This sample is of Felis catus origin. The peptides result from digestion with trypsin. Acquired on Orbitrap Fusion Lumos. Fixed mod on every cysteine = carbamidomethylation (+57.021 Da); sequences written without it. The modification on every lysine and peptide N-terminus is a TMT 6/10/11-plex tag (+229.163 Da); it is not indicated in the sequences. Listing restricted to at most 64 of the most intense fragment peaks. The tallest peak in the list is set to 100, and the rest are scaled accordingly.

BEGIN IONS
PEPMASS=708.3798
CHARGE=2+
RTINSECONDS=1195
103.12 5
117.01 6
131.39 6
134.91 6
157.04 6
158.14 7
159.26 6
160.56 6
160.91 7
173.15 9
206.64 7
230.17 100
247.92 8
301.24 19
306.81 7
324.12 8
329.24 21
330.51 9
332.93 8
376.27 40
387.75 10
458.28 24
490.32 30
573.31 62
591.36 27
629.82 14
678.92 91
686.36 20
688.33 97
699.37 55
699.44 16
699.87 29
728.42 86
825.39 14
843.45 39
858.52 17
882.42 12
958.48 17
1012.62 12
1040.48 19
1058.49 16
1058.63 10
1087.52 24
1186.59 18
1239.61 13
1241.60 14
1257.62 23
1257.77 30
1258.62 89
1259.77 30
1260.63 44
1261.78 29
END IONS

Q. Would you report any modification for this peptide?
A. No reportable modification.

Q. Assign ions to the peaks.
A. [(230.17, "intact tag"), (688.33, "b4+"), (728.42, "y4+"), (573.31, "b3+"), (699.37, "precursor-H2O++"), (376.27, "y1+"), (843.45, "y5+"), (490.32, "y2+"), (699.87, "precursor-NH3++"), (591.36, "y3+"), (1087.52, "y7+"), (458.28, "b2+"), (329.24, "b1+"), (1040.48, "b7+"), (301.24, "a1+"), (958.48, "y6+"), (825.39, "b5+")]

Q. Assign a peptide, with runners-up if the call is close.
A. VEDDHTNK (confident, 99%)

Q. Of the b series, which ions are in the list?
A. b1, b2, b3, b4, b5 and b7.